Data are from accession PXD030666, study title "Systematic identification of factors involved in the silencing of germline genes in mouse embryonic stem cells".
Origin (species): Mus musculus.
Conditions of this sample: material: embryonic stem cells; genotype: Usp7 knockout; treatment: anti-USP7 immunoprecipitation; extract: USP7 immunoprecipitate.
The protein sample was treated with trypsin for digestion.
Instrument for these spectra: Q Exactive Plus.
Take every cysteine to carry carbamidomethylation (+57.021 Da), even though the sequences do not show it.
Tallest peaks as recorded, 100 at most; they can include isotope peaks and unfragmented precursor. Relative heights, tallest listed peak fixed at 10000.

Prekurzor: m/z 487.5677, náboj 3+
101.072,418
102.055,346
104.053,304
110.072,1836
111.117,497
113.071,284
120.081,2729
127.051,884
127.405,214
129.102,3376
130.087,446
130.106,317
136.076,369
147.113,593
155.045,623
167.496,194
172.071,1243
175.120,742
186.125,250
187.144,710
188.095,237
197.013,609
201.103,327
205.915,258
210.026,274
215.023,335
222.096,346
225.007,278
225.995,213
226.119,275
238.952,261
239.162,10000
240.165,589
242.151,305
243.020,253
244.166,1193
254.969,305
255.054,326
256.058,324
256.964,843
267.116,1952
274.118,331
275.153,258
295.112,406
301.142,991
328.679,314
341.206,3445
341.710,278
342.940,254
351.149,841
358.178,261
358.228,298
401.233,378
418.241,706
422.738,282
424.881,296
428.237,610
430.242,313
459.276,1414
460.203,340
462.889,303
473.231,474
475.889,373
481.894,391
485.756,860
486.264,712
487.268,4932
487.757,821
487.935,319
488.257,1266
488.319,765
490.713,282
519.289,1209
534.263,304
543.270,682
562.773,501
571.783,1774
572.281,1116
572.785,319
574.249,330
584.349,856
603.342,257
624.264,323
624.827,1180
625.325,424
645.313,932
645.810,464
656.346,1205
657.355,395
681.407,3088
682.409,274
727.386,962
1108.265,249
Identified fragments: 175.12 (y1); 418.24 (y4); 519.29 (y5); 656.35 (y6); 328.68 (y6²⁺); 727.39 (y7); 428.24 (y8²⁺); 485.76 (y9²⁺); 543.27 (y10²⁺); 571.78 (y11²⁺); 645.31 (y12²⁺); 172.07 (b2); 534.26 (y10-H2O²⁺); 562.77 (y11-H2O²⁺); 155.05 (b2-NH3); 481.89 (precursor-NH3³⁺); 110.07 (immonium H); 120.08 (immonium F); 572.28 (y11²⁺ M+1); 572.79 (y11²⁺ M+2); 645.81 (y12²⁺ M+1); 657.36 (y6 M+1)
Peptide call: GNFGDDKAHTGSVR (prob. 99%)
Mods: none | Chemical formula: C60H93N21O22 | Monoisotopic mass: 1459.6804 Da | Error: +0.6 ppm | Matched intensity: 26% | Cleavages seen: 10 of 13 | Protein: WD repeat domain 36 (Wdr36, Q3TAQ9) | Taxon: Mus musculus | Measured neutral mass: 1459.681 Da | Residues whose order the peaks leave open: G1-N2, G11-V13